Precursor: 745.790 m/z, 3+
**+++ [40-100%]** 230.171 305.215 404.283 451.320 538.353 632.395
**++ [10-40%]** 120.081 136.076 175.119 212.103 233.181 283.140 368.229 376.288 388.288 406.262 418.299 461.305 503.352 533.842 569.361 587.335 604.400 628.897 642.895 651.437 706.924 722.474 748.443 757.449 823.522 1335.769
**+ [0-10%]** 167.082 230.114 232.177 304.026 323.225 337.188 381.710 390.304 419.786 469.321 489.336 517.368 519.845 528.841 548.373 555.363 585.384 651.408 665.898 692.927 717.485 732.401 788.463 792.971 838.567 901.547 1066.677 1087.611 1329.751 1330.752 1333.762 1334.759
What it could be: {"[TMTpro]-TK[TMTpro]VEAFQTAISK[TMTpro]": "99%"}
PTMs: a TMTpro tag on the N-terminus, a TMTpro tag on K2 and a TMTpro tag on K12
Elemental formula: C83[13C]21H174N18[15N]6O28
Calculated mass: 2234.3456 Da
Share of listed intensity explained: 41%
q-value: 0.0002
Neutral mass: 2234.348 Da
Residues the ladder does not order: none
Assigned peaks: immonium F 120.081; whole tag 305.215; b1 406.262; b2(2+) 419.786; y1 451.320; b3(2+) 469.321; b4(2+) 533.842; y2 538.353; b5(2+) 569.361; b6(2+) 642.895; y3 651.437; b7(2+) 706.924; y4 722.474; b8-H2O(2+) 748.443; b8(2+) 757.449; b9(2+) 792.971; y5 823.522; b2 838.567; b4 1066.677

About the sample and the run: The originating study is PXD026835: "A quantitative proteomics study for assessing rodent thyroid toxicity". The material is from Rattus norvegicus. The sample: strain: Wistar (RjHan:WI), male; material: liver; fraction: 1. The protein sample was treated with trypsin for digestion. Fragmentation: HCD; instrument: Q Exactive HF.